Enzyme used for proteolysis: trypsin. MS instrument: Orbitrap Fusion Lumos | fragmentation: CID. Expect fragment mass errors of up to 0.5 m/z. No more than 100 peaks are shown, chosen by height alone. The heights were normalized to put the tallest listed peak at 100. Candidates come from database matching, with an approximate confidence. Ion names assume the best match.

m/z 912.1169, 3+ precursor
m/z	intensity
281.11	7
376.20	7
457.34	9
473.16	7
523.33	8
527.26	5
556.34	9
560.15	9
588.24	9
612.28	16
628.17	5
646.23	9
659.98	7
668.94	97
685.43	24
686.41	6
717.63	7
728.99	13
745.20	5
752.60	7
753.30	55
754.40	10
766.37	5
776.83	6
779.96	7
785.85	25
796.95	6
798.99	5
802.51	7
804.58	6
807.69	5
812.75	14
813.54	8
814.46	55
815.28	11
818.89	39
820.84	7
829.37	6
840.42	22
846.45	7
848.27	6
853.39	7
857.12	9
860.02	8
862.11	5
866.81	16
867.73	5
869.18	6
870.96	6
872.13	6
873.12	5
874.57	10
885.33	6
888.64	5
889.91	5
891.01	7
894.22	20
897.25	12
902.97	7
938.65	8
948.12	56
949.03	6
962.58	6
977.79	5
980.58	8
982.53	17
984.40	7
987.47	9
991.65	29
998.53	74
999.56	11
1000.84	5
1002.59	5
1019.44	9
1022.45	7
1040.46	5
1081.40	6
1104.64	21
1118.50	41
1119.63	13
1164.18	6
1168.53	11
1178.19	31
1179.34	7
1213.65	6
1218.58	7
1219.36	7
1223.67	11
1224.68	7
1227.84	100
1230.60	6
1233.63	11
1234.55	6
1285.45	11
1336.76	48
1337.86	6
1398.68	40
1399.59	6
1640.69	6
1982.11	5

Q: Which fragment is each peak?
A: 281.11 y2 +DF | 527.26 y4 +FV | 753.30 y6 +PE | 840.42 y7 +S | 987.47 y8 +F | 1230.60 y10 +DQ | 1398.68 y12 +PA | 457.34 b2 +[TMT6plex]-QV | 556.34 b3 +V | 685.43 b4 +E | 814.46 b5 +E | 998.53 b7 +PS | 1223.67 b9 +PQ | 1336.76 b10 +L | 668.94 b10²⁺ | 717.63 b11²⁺ +P | 874.57 b14²⁺ +ADQ | 948.12 b15²⁺ +F | 1982.11 b16 +S | 991.65 b16²⁺ | 1104.64 b18²⁺ +PE | 1178.19 b19²⁺ +F | 1227.84 b20²⁺ +V | 1285.45 b21²⁺ +D | 980.58 b7-H2O | 982.53 b16-H2O²⁺ | 686.41 b4 isotope | 754.40 y6 isotope | 815.28 b5 isotope | 999.56 b7 isotope | 1224.68 b9 isotope | 1337.86 b10 isotope | 1399.59 y12 isotope

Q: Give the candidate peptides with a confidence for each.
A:
1. [TMT6plex]-QVVEEPSPQLPADQFSPEFVDF 99%